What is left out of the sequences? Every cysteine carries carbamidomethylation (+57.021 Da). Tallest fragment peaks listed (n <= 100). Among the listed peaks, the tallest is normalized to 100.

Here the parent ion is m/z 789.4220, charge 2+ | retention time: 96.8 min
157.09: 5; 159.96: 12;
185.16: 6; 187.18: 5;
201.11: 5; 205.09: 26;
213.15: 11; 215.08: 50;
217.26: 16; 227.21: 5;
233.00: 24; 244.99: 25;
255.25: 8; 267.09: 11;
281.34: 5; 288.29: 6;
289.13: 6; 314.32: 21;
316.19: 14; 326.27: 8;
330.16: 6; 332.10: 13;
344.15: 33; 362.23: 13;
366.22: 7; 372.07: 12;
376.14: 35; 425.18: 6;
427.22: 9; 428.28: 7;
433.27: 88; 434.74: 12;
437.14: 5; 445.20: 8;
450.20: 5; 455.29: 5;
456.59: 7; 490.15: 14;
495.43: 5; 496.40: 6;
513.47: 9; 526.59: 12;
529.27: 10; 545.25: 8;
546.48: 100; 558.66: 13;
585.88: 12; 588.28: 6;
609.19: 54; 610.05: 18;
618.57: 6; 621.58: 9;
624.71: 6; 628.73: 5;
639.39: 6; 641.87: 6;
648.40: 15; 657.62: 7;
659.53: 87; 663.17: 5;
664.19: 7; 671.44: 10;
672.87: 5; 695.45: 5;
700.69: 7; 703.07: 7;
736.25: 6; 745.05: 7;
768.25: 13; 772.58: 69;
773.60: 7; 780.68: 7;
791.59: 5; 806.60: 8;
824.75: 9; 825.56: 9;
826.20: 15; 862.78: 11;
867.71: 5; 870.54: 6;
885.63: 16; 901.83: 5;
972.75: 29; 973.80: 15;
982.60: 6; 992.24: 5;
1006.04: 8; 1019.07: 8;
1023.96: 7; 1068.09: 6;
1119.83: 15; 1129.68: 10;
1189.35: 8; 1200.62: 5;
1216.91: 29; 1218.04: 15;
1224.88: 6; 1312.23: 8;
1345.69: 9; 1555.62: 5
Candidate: MTEPFSILLIGSGGR (very high)
Modified residues: none
Molecular formula: C70H116N18O21S
Monoisotopic mass: 1576.8283 Da
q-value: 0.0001
Source protein: Phosphoribosylamine--glycine ligase (purD, A0AAX3WDQ7)
Protein positions: 1-15
Protein's organism: Methylorubrum extorquens
Observed mass: 1576.829 Da
Peak labels: 205.09 (a2), 215.08 (b2-H2O), 233.00 (b2), 289.13 (y3), 344.15 (b3-H2O), 362.23 (b3), 376.14 (y4), 433.27 (y5), 546.48 (y6), 588.28 (b5-H2O), 609.19 (y12^2), 659.53 (y7), 772.58 (y8), 773.60 (y8+i), 780.68 (p-H2O^2), 806.60 (b7), 867.71 (y9-H2O), 885.63 (y9), 972.75 (y10), 973.80 (y10+i), 1119.83 (y11), 1216.91 (y12), 1218.04 (y12+i), 1345.69 (y13)

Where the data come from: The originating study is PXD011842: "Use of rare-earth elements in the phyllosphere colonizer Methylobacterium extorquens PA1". The sample was obtained from Methylorubrum extorquens PA1. The sample: strain: PA1; material: bacterial cells. Proteolytic enzyme: trypsin. The instrument in this experiment was Orbitrap Fusion; ions were fragmented by HCD. Fragment tolerance: 0.5 m/z.